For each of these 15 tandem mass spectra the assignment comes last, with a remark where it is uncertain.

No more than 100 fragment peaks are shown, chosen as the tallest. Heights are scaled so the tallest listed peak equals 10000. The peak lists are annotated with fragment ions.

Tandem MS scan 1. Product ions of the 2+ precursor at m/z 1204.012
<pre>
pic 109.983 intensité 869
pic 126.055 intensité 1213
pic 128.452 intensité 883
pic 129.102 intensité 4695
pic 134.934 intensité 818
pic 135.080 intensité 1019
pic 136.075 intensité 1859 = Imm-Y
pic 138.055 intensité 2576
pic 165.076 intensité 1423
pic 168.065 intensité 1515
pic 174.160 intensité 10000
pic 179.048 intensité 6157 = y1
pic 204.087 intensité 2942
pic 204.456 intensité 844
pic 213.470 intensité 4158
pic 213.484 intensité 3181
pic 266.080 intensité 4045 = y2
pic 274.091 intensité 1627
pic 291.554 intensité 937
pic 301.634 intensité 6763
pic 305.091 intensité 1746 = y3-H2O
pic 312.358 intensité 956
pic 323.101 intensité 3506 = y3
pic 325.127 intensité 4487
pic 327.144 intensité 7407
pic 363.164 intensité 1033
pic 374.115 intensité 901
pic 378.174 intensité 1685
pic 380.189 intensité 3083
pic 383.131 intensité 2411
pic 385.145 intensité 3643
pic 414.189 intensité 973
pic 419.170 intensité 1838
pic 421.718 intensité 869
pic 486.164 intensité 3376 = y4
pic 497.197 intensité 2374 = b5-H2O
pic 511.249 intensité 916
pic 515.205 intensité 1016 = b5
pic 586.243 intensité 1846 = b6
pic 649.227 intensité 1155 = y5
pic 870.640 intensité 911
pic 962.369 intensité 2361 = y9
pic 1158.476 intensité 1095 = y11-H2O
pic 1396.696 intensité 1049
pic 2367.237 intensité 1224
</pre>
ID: EEANAALDSC(+57.02)VALTGQGAYYGSC(+57.02)
Certainty: good
Modifications: carbamidomethylation on C10 and carbamidomethylation on C23
Bond coverage: 8 of 22

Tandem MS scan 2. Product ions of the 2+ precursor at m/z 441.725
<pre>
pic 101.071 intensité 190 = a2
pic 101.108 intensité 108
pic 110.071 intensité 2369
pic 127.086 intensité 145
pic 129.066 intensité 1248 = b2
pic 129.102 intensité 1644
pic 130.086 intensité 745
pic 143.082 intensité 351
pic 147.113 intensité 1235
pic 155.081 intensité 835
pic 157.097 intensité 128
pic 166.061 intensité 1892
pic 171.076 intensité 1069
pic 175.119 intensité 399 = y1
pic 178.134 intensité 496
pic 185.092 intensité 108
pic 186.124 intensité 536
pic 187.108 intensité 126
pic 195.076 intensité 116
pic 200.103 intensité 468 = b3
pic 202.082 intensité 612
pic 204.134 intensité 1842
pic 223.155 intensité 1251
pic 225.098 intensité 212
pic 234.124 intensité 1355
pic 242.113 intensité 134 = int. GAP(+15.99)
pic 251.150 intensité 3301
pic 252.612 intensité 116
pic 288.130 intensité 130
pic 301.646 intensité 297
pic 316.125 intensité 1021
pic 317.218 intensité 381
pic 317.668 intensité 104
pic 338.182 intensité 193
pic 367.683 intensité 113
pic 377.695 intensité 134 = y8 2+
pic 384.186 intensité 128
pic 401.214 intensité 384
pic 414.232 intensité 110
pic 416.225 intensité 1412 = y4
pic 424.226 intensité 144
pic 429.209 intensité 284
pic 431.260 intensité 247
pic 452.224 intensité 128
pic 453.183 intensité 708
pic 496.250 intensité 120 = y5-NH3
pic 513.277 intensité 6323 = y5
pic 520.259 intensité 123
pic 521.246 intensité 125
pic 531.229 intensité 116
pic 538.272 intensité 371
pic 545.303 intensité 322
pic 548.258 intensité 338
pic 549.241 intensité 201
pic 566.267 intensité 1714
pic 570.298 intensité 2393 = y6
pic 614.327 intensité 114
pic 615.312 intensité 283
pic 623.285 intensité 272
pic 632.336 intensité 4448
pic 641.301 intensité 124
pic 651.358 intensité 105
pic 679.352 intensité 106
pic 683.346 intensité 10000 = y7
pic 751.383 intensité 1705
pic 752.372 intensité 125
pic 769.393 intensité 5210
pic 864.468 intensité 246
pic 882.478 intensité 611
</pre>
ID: AGAP(+15.99)GPP(+15.99)GAR
Certainty: fair

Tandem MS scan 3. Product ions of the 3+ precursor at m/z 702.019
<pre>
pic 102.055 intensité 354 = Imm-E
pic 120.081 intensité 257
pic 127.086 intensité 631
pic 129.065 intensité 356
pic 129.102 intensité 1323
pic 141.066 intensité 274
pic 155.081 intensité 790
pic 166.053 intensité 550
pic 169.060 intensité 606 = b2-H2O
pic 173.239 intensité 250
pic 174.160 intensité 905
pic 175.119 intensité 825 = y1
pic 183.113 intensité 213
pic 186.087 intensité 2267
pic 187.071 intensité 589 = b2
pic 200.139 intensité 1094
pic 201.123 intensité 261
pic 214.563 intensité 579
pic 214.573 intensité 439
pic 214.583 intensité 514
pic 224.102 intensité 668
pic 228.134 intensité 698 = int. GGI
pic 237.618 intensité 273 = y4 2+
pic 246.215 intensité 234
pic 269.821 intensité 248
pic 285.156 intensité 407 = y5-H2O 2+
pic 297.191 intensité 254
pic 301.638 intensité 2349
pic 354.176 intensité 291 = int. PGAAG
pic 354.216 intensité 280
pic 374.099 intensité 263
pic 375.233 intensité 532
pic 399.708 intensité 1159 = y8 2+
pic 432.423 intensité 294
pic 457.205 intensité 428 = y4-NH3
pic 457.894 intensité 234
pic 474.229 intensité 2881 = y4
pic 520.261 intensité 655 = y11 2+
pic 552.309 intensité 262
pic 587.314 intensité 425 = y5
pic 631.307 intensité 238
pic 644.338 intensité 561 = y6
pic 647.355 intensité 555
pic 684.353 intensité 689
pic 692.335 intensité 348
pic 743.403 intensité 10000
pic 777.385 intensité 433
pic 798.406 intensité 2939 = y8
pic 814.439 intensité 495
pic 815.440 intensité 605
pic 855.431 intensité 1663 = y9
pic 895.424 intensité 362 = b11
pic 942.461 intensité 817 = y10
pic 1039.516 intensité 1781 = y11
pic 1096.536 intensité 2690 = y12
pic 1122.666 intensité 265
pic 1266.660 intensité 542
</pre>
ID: GEPGAAGLNGALGPSGPGGIP(+15.99)GER
Certainty: tentative

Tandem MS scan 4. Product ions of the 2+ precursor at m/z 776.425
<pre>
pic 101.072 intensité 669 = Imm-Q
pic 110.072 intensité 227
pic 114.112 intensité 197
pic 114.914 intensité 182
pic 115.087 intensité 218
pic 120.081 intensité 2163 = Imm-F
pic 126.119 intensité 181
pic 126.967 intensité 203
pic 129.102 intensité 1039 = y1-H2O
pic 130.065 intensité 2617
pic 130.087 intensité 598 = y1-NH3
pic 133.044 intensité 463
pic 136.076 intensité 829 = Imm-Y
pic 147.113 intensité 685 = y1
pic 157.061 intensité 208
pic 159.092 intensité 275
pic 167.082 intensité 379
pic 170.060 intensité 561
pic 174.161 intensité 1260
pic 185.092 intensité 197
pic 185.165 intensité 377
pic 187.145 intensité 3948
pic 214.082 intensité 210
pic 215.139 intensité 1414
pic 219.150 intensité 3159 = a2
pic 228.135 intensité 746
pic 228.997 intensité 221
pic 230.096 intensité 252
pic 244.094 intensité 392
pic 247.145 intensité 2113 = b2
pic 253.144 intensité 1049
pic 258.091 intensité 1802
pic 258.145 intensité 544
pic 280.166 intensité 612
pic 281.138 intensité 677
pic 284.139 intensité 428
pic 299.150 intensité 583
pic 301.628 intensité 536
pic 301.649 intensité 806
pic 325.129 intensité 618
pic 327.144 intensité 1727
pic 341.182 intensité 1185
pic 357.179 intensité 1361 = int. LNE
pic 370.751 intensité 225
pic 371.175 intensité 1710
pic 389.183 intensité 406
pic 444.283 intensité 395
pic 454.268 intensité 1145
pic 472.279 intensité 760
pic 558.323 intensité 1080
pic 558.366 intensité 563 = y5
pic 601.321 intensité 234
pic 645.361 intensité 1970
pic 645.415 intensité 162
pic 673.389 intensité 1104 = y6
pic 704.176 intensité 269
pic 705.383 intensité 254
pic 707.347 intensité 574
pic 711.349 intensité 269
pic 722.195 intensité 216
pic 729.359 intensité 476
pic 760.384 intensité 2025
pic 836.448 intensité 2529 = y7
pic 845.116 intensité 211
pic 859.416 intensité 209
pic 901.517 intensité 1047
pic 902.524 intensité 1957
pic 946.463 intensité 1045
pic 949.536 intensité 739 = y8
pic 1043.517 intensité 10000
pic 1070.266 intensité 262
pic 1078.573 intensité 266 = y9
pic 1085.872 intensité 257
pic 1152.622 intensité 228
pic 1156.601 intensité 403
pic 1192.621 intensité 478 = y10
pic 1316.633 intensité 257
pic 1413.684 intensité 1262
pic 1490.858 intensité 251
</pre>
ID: FVLNELYN(+0.98)GQILK
Certainty: firm
Modifications: deamidation on N8
Bond coverage: 8 of 12

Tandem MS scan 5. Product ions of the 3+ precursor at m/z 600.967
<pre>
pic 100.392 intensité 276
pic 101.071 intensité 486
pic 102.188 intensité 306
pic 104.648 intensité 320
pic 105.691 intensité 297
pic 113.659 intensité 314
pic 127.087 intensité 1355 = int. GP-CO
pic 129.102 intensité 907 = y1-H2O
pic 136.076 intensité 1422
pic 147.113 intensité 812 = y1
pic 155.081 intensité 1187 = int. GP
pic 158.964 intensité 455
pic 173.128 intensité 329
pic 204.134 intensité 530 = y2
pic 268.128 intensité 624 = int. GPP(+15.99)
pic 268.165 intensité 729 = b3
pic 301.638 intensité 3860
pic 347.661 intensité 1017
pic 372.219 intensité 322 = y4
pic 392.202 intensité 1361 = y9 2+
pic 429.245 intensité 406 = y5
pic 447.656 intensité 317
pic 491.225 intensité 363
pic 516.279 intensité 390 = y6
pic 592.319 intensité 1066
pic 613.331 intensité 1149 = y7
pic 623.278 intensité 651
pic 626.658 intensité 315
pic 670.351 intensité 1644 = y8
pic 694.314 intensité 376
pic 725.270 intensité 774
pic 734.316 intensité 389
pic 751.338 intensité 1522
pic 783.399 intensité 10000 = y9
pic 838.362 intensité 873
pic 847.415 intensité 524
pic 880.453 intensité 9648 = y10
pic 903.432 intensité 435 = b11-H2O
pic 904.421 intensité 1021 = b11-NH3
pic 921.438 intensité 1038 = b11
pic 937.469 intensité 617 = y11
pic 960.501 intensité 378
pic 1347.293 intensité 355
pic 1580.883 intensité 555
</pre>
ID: LGPP(+15.99)GPSGNAGPP(+15.99)GPSGPAGK
Certainty: fair

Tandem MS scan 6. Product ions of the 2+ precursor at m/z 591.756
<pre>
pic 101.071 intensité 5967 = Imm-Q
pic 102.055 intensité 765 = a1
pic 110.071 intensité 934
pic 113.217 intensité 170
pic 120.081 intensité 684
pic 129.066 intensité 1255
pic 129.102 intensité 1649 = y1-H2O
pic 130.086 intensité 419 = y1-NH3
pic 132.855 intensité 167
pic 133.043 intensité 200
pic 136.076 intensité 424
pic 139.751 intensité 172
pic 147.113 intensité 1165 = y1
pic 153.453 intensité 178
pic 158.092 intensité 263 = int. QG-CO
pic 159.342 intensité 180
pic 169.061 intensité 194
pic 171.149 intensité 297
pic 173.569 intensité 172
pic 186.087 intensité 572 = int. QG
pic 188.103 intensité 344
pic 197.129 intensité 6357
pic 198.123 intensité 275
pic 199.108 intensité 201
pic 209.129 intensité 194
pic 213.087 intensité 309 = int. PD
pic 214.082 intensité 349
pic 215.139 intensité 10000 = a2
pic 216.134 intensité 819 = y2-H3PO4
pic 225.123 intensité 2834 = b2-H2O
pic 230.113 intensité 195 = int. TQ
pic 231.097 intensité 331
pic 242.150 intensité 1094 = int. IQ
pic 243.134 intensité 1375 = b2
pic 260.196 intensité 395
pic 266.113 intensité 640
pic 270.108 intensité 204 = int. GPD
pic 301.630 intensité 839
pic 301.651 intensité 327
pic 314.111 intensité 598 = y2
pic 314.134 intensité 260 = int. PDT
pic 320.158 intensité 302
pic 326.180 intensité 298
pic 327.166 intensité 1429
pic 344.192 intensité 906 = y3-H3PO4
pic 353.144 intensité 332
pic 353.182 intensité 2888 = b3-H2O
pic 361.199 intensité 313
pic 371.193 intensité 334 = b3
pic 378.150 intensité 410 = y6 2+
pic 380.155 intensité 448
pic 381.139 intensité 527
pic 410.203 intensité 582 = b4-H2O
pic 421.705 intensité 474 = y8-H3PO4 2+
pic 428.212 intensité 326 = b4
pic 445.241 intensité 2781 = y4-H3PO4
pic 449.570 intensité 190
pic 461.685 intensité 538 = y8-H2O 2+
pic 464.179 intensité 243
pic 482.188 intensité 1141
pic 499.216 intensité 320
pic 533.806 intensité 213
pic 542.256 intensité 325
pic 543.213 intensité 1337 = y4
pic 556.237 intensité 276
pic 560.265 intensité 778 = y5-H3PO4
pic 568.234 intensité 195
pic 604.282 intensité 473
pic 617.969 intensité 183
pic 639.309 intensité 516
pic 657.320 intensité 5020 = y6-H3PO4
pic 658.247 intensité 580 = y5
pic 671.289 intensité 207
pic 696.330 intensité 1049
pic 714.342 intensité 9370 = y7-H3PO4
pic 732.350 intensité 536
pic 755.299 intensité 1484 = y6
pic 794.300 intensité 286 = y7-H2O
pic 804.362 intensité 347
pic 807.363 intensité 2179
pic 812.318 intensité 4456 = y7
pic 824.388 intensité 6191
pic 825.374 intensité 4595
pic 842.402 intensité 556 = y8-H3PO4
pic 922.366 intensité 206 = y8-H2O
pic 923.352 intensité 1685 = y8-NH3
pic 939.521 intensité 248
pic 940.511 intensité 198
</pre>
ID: EIQGPDTQS(+79.97)K
Certainty: firm
Modifications: phosphorylation on S9
Bond coverage: 7 of 9

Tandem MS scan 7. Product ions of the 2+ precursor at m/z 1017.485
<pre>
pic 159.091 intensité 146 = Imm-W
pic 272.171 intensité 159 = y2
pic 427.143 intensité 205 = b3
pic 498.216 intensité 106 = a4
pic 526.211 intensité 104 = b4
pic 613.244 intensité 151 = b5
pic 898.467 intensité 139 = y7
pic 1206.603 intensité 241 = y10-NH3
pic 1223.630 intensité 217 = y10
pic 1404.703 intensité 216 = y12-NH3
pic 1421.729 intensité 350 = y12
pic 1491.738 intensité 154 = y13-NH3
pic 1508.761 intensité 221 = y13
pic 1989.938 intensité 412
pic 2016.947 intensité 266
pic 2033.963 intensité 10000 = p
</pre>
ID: C(+39.99)PWVSPTPVENC(+57.02)PVRPR
Certainty: tentative

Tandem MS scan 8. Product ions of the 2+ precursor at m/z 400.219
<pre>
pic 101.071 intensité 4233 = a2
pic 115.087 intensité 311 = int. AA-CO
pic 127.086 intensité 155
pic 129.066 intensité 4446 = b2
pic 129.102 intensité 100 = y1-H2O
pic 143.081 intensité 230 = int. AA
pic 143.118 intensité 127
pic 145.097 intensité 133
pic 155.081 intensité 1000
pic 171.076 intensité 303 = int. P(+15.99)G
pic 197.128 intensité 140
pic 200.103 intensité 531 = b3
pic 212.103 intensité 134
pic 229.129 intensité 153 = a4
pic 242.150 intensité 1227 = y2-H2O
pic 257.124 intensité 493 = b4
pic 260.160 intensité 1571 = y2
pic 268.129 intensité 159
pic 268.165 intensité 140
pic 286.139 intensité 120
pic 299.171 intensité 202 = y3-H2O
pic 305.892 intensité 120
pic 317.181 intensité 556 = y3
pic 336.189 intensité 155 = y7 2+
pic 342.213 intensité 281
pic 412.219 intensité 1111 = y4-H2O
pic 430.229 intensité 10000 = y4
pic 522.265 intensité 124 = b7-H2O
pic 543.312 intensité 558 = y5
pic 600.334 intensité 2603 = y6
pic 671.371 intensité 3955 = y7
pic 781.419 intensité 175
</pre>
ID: GAAGIP(+15.99)GP(+15.99)K
Certainty: fair

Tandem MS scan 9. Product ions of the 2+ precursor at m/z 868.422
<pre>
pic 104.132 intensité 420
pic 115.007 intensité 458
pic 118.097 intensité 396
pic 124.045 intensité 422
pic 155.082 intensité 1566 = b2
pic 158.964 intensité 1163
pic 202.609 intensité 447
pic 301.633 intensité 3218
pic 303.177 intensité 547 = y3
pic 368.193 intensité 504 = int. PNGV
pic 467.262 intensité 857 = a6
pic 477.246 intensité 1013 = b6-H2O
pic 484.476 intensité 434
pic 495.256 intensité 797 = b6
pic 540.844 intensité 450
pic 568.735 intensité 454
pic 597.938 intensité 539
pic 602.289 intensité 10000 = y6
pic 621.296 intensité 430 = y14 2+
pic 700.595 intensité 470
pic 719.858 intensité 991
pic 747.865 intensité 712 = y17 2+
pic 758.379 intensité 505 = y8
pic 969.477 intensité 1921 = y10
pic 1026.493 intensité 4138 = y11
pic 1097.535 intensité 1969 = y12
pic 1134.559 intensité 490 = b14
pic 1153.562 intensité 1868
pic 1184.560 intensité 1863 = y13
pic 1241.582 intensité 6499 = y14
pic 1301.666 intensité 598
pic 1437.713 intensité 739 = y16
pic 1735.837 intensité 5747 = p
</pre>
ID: GPSGPVGSAGPNGVP(+15.99)GEAGR
Certainty: fair

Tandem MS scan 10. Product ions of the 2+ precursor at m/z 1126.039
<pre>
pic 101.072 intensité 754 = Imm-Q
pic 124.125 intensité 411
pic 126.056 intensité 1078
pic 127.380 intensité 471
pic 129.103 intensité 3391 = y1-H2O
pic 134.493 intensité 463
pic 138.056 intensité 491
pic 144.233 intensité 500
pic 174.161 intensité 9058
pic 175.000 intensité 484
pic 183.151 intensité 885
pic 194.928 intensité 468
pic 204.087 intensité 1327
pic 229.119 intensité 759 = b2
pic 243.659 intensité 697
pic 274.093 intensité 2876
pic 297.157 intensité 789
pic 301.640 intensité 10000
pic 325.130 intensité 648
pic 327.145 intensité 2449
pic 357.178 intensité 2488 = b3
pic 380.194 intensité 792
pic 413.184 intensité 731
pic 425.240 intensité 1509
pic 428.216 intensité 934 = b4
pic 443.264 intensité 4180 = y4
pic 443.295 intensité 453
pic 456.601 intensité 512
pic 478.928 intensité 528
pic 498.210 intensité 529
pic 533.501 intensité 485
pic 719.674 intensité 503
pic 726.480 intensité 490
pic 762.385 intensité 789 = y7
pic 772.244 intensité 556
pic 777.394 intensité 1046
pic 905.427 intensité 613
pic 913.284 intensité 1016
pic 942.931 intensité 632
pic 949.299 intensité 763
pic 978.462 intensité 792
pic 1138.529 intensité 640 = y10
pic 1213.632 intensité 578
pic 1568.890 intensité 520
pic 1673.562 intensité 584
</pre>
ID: VEQAPIVDIM(+15.99)FNDFGDPAQK picked at isotope +1
Certainty: fair
Lower-ranked matches: VEQAP(+15.99)IVDIMFNDFGDPAQK picked at isotope +1 [speculative]
Too few site-determining ions to place the modification firmly.

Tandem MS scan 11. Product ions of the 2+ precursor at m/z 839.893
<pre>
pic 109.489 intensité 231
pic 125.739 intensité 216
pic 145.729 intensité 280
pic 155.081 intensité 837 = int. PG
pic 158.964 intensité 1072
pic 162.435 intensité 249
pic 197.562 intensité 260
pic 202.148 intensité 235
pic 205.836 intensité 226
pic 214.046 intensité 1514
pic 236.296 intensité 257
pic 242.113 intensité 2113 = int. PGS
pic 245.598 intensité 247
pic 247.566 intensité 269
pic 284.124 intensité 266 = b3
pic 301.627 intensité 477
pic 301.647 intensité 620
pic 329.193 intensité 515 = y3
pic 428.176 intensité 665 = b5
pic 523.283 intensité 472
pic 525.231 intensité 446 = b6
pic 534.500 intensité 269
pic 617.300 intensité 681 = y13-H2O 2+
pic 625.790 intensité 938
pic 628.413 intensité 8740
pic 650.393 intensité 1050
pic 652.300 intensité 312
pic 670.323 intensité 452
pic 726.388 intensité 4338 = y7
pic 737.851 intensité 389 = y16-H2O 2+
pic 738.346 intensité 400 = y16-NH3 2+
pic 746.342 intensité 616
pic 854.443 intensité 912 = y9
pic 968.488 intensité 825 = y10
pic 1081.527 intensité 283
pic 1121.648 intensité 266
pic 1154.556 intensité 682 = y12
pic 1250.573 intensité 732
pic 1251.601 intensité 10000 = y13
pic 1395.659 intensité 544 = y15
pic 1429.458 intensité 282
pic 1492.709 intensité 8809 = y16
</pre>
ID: GEPGSPGENGAP(+15.99)GQVGPR
Certainty: speculative

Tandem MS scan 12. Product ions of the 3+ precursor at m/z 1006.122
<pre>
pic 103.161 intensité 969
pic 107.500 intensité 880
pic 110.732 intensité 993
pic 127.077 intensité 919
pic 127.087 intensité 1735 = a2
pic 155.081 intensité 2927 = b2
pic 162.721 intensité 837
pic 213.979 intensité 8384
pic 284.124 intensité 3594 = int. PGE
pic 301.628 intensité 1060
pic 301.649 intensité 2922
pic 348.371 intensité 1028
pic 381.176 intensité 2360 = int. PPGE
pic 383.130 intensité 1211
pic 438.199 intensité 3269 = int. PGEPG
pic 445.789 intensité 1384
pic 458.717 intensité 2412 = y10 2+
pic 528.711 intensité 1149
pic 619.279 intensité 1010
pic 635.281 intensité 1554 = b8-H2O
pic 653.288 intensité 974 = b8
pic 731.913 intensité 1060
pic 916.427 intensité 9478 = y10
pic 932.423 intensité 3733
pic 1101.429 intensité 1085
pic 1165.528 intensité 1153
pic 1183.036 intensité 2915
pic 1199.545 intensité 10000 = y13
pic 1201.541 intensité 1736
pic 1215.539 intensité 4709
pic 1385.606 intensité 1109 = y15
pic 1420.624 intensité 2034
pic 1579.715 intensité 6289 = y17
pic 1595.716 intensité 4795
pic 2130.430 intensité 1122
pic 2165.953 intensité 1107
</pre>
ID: GPP(+15.99)GPSGSP(+15.99)GPQGFQGPPGEPGEP(+15.99)GASGAMGPR
Certainty: speculative

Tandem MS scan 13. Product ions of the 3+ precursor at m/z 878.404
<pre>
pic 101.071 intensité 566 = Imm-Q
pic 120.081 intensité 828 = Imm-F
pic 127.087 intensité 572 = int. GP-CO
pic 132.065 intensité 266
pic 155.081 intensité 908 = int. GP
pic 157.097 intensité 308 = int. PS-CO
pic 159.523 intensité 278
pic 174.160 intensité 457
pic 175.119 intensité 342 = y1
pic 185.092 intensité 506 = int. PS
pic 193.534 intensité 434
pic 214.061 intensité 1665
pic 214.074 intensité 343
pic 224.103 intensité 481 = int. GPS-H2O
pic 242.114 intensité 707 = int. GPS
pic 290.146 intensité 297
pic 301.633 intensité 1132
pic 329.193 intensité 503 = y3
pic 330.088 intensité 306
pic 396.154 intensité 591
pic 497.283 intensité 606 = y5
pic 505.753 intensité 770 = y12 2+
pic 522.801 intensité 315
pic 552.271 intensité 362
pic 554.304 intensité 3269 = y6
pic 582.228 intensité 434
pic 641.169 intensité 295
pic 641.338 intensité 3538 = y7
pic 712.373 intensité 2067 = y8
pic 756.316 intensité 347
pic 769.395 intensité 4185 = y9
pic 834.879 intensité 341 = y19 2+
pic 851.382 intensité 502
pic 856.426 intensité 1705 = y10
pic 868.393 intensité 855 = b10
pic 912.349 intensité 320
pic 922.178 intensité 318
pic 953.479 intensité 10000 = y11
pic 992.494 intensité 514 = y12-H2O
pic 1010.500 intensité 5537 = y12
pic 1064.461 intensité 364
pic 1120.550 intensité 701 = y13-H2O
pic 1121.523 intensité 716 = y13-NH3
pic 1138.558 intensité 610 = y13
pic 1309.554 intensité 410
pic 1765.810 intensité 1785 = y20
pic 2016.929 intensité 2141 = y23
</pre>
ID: GFNGPSGPPGPP(+15.99)GSSGEQGPSGASGPAGPR
Certainty: speculative

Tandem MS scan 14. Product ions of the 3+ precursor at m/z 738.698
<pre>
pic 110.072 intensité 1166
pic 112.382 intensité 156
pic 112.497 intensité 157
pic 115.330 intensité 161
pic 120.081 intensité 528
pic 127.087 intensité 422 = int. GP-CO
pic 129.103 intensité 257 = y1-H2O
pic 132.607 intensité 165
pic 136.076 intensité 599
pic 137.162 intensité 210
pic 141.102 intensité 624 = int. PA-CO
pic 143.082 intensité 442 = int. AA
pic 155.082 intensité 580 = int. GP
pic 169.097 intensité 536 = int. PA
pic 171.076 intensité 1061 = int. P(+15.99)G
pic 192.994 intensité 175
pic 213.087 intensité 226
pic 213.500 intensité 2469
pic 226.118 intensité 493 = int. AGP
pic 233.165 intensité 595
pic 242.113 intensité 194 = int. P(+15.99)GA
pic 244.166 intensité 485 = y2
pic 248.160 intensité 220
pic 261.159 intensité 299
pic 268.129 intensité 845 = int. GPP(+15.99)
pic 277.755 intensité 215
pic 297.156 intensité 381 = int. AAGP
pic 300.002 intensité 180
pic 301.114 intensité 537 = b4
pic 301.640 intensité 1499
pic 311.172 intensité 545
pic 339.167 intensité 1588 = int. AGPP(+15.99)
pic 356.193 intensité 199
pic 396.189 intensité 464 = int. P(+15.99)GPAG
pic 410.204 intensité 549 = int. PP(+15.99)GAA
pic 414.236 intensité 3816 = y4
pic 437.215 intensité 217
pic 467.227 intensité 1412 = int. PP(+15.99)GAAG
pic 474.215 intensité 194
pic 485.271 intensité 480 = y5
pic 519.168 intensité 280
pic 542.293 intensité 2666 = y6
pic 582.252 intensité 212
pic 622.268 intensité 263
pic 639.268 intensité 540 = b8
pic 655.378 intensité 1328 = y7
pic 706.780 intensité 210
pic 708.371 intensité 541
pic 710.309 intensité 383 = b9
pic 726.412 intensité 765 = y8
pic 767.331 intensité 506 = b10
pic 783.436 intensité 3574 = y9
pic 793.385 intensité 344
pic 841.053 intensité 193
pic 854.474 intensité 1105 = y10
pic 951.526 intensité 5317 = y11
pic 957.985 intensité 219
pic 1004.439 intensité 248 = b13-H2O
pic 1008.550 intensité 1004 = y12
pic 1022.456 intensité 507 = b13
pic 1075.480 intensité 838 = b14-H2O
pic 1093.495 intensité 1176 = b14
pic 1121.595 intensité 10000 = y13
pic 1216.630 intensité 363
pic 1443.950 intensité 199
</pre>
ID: GDAGPP(+15.99)GAAGPTGAP(+15.99)GPAGALGAP(+15.99)GPK
Certainty: fair

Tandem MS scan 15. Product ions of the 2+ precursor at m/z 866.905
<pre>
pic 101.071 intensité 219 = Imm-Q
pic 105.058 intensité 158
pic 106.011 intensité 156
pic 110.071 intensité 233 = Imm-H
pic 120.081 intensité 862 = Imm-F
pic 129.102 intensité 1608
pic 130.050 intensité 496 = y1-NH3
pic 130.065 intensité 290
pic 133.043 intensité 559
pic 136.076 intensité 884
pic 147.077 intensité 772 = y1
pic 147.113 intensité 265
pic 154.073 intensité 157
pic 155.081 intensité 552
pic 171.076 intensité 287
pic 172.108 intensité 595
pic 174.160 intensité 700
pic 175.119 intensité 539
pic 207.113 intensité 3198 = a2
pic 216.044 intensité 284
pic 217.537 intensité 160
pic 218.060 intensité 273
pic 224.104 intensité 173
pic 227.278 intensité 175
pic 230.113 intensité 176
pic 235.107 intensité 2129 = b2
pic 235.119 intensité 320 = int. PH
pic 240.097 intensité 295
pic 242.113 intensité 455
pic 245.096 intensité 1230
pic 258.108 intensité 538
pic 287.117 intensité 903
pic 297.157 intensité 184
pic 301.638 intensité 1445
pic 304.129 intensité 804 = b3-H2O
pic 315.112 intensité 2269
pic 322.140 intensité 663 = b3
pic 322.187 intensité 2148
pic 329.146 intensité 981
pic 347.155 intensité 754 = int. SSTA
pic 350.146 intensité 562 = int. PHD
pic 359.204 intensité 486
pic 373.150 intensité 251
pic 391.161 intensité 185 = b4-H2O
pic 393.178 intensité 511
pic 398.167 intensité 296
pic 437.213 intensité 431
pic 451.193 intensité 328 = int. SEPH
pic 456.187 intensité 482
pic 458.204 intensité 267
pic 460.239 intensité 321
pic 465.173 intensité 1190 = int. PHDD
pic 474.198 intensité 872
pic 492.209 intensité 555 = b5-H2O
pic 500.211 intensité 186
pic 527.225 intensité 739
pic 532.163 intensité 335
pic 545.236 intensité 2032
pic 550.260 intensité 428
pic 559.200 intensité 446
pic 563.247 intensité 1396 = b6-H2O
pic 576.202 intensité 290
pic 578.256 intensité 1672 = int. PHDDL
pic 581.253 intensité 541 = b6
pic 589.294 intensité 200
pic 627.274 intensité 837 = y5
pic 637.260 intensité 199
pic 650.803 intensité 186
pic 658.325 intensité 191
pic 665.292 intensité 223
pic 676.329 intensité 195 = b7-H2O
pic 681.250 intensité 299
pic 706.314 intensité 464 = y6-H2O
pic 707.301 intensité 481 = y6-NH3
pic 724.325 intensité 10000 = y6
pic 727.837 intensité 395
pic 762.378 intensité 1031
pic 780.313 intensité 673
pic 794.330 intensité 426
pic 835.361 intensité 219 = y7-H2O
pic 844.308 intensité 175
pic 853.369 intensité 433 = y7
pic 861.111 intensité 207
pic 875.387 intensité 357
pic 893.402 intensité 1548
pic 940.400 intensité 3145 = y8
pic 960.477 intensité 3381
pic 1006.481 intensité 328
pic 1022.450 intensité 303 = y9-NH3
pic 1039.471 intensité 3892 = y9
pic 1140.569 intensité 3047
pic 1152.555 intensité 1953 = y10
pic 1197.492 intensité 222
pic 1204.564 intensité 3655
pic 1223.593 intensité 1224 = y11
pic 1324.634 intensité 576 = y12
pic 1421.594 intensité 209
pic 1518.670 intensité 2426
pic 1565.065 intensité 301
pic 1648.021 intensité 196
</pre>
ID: SFSSTAIVSEPHDDLQ
Certainty: firm
Modifications: none
Bond coverage: 11 of 15

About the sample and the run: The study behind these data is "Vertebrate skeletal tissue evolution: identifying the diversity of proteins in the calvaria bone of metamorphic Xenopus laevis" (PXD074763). The sample originates from Xenopus laevis. The study characterises the protein composition of calvaria (frontoparietal) bone from metamorphic Xenopus laevis tadpoles, to compare variation between sister proteins produced by gene duplication. Bone matrix proteins were extracted sequentially with guanidine (E1) and then EDTA (E2) and analysed by shotgun proteomics. Stage NF60 calvaria cleaned with collagenase/trypsin and dried, chondroitinase-treated, then extracted sequentially with 4 M guanidine (E1) and 0.5 M EDTA (E2). SP3 cleanup and trypsin digestion, reversed-phase nanoLC on UltiMate 3000 with Q Exactive HF-X, HCD. Protease: trypsin. Mass spectrometer used: Q Exactive HF-X. Where isotope peaks gave a fragment's charge, it was converted to its singly charged m/z.